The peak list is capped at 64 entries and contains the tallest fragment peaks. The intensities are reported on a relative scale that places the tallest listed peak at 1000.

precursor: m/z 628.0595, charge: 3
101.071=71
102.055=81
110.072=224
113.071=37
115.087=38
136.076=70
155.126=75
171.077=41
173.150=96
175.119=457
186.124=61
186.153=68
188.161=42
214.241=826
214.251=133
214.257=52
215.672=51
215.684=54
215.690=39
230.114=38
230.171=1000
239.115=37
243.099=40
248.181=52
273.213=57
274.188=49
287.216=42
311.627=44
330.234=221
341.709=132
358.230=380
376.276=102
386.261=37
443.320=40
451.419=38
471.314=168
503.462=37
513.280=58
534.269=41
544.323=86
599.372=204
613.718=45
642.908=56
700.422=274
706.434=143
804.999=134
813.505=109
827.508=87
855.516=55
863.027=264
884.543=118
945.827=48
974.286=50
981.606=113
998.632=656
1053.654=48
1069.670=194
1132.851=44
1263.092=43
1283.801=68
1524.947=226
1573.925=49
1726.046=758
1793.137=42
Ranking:
* [TMT6plex]-QLQTLAPK[TMT6plex]GVNVR (confidence 99%)
Elemental formula: C78[13C]8H150N22[15N]2O22; Theoretical neutral mass: 1881.1566 Da; Explained intensity: 51%; Source protein: 5'-3' exonuclease PLD3 (PLD3, Q8IV08); Taxon: Homo sapiens; Precursor neutral mass: 1881.157 Da
Identified fragments: y1+ (175.119); y2+ (274.188); y5+ (544.323); y7+ (998.632); y8+ (1069.670); y10+ (1283.801); y11++ (706.434); y12+ (1524.947); b1+ (358.230); b2+ (471.314); b3+ (599.372); b4+ (700.422); b5+ (813.505); b6+ (884.543); b11++ (804.999); a1+ (330.234); a2+ (443.320); internal QT (230.114); Q immonium (101.071); whole tag (230.171)

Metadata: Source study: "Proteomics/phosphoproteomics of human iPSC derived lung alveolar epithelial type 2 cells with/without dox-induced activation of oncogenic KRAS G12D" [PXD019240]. Sample species: Homo sapiens. Experimental condition: strain: iPSC line with NKX2-1 GFP and SFTPC tdTomato reporters; material: iPSC-derived alveolar epithelial type 2 cells; genotype: doxycycline-inducible KRAS G12D in AAVS1; extract: whole proteome; tmt mix: doxycycline vs vehicle. The proteins were cleaved with trypsin. The measurements were made on Q Exactive HF-X. Fragments with a clear isotope pattern were recalculated as singly charged ions.